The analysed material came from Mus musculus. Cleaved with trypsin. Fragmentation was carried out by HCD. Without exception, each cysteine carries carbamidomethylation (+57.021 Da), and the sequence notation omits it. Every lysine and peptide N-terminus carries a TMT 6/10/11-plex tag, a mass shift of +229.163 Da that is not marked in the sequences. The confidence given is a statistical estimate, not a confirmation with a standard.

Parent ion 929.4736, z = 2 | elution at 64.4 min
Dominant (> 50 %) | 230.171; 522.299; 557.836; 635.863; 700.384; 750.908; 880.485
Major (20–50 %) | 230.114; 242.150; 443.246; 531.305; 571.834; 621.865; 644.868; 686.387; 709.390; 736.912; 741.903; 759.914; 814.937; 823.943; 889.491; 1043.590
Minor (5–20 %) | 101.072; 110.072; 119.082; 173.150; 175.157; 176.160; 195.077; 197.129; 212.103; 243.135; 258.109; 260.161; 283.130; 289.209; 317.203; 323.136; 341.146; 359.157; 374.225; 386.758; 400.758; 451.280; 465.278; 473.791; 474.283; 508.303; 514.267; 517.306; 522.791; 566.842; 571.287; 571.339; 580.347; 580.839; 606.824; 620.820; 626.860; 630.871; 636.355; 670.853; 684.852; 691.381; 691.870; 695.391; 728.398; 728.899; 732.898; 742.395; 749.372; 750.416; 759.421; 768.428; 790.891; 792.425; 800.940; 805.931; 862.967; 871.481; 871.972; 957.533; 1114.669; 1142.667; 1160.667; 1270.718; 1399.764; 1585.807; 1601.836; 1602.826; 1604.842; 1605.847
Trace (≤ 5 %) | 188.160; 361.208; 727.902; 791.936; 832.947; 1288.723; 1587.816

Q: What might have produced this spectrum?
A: SGS(ph)KENVQETQI
Probability: 98%
Other possibilities: nothing close

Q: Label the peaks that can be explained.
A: y(2) at 260.161; y(3) at 361.208; b(1) at 317.203; b(2) at 374.225; b(6)^2 at 571.287; b(7)^2 at 620.820; b(8)^2 at 684.852; b(9)^2 at 749.372; y(2)-H2O at 242.150; y(2)-NH3 at 243.135; b(3)-H3PO4 at 443.246; b(6)-H3PO4 at 1043.590; b(6)-H3PO4^2 at 522.299; b(7)-H3PO4 at 1142.667; b(7)-H3PO4^2 at 571.834; b(8)-H3PO4 at 1270.718; b(8)-H3PO4^2 at 635.863; b(9)-H3PO4 at 1399.764; b(9)-H3PO4^2 at 700.384; b(10)-H3PO4^2 at 750.908; b(10)-H2O^2 at 790.891; b(11)-H3PO4^2 at 814.937; a(1) at 289.209; prec-H3PO4^2 at 880.485; internal QET-H2O at 341.146; internal QET at 359.157; immonium Q at 101.072; whole tag at 230.171